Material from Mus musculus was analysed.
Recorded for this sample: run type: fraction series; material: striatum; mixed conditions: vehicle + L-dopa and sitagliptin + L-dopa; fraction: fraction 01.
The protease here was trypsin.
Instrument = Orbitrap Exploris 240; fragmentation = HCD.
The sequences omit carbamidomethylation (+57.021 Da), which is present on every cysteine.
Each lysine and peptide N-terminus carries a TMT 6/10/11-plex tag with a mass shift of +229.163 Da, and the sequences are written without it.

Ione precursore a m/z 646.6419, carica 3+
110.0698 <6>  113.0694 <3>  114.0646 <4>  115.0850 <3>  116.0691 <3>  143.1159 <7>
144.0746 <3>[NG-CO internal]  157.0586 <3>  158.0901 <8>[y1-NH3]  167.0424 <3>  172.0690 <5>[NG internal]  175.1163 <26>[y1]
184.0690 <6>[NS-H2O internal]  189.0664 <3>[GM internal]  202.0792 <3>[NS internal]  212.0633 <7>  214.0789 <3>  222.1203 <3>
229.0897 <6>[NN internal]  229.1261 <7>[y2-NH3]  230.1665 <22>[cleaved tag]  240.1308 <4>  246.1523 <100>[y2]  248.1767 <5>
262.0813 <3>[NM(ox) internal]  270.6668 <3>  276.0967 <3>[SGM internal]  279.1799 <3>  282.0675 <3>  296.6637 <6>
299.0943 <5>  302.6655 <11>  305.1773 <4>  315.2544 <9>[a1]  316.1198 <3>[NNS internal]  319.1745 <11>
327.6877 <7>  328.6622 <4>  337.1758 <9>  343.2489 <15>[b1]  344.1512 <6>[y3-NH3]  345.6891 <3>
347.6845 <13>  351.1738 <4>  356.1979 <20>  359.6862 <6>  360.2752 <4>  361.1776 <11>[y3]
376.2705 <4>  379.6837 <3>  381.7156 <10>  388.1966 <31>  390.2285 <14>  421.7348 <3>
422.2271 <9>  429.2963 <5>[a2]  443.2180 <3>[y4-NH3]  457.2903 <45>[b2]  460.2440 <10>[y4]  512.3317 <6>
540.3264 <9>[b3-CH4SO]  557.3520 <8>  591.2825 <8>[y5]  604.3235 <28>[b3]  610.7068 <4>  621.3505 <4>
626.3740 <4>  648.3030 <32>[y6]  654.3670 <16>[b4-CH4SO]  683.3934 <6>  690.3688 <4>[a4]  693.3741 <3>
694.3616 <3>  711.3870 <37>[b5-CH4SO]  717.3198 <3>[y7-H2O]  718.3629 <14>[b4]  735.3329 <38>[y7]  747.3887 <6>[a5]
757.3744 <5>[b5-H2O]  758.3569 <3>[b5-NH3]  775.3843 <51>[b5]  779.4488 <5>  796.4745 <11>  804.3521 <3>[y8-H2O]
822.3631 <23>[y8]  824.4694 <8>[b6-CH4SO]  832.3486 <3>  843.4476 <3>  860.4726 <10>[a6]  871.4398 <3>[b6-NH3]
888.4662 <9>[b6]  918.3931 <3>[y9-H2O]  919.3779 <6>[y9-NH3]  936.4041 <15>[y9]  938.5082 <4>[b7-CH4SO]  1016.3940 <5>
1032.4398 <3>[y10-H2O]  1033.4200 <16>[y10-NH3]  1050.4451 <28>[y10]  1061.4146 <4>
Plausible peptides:
1. INM(ox)NGINNSSGMVDAR: 99%
PTMs: oxidation on M3 | Formula: C74[13C]4H133N24[15N]O28S2 | Precursor mass error: -13.4 ppm | Explained intensity: 69% | Backbone bonds with an ion: 15 of 15 | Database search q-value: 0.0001 | Protein: Ubiquitin-conjugating enzyme E2 variant 2 (Ube2v2, Q9D2M8) | Residues: 86-101 | Precursor neutral mass: 1936.904 Da | Residues whose order the peaks leave open: none